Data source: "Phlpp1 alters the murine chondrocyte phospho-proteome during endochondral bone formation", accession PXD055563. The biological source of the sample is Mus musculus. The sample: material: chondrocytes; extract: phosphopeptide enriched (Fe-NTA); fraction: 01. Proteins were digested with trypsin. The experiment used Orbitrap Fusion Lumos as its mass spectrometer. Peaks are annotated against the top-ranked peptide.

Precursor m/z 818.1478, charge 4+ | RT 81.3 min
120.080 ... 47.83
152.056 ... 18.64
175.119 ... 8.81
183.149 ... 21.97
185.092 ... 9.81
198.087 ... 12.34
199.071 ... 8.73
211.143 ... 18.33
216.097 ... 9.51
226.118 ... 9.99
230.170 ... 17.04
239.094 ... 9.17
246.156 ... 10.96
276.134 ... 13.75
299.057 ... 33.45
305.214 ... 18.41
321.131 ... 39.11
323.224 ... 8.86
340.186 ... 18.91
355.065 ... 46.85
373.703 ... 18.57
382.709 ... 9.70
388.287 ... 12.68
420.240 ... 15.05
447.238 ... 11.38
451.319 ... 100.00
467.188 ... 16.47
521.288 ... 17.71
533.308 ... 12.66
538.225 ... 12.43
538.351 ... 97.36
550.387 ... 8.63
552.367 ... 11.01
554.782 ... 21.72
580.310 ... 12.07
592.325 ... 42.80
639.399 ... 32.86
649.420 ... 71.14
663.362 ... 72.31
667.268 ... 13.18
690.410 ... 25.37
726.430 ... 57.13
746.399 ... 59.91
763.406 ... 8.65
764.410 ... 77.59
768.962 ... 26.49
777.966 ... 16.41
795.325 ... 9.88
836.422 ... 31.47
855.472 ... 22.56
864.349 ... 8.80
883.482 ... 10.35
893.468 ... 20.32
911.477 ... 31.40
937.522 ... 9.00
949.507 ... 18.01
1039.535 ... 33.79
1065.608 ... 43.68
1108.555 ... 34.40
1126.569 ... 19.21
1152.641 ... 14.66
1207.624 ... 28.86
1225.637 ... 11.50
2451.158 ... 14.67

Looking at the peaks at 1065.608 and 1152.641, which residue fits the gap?
The step is 87.033; serine (S) has residue mass 87.032 and matches it.

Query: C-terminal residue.
That is lysine (K).

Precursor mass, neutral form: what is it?
3268.562 Da. Working: subtract the proton mass 1.00728 from the m/z, then multiply by 4.

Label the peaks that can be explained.
y1	451.319
y2	538.351
y3	639.399
y4	726.430
y5	855.472
y7	1065.608
y7^2+	533.308
y8	1152.641
b1	420.240
b2	521.288
b3	592.325
b4	663.362
b5	764.410
b6	911.477
b7	1039.535
b8	1126.569
b9	1225.637
b5-H2O	746.399
b6-H2O	893.468
b8-H2O	1108.555
b9-H2O	1207.624
a6	883.482
int PL-CO	183.149
int SP	185.092
int QS-H2O	198.087
int PL	211.143
int QS	216.097
int PQ	226.118
int FQ	276.134
int PLE	340.186
imm(F)	120.080
tag ion	305.214

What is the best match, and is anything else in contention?
(tmtpro)-DTAATFQSVDGS(ph)PQAEQSPLESTSK(tmtpro) (0.95)

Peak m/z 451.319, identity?
m/z 451.319 is y1: the last residue (K), charge 1+.

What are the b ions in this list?
b1, b2, b3, b4, b5, b6, b7, b8 and b9.